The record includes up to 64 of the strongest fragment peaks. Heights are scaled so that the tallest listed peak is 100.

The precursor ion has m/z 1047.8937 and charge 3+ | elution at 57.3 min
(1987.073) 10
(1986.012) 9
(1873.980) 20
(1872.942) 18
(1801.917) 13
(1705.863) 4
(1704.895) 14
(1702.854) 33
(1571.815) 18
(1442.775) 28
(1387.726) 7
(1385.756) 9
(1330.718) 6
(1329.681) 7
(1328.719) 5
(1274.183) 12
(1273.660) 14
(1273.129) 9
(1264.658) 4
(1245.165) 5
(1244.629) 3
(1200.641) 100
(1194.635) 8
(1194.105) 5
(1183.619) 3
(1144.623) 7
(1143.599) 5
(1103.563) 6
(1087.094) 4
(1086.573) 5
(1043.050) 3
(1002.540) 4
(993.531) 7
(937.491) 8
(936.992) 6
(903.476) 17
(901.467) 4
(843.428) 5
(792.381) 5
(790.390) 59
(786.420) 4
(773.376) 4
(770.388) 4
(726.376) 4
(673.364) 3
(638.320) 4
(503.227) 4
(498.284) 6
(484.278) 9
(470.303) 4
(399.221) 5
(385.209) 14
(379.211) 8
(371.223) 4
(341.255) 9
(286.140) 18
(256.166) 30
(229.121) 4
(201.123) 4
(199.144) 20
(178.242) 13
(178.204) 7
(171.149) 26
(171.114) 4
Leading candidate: VVGIDLGTTNSVIAVMEGGKPTVIPNAEGFR
Confidence in the match: 99%
Other contenders: none close
Mass error: +1.7 ppm
Bond coverage: 22 of 30
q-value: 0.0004
Peak assignments: [(171.11, "internal GI"), (171.15, "a2"), (199.14, "b2"), (201.12, "internal TV"), (256.17, "b3"), (286.14, "internal GID"), (379.21, "y3"), (385.21, "internal VGID"), (399.22, "internal GIDL"), (484.28, "b5"), (786.42, "y15²⁺"), (790.39, "y7"), (843.43, "y16-NH3²⁺"), (901.47, "y17²⁺"), (903.48, "y8"), (936.99, "y18²⁺"), (937.49, "y18²⁺+i"), (993.53, "y19²⁺"), (1002.54, "y9"), (1043.05, "y20²⁺"), (1086.57, "y21²⁺"), (1103.56, "y10"), (1143.60, "y22²⁺"), (1183.62, "y11-NH3"), (1194.11, "y23²⁺"), (1200.64, "y11"), (1244.63, "y24²⁺"), (1264.66, "y25-NH3²⁺"), (1273.66, "b26-NH3²⁺"), (1328.72, "y12"), (1329.68, "y26²⁺"), (1385.76, "y13"), (1442.78, "y14"), (1571.82, "y15"), (1702.85, "y16"), (1801.92, "y17"), (1872.94, "y18"), (1986.01, "y19")]

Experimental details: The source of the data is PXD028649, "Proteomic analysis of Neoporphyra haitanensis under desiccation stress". Sample source (organism): Pyropia haitanensis. Sample conditions: material: thalli; treatment: hydrated (control). Protease: trypsin. Instrument: Orbitrap Fusion Lumos; fragmentation: HCD.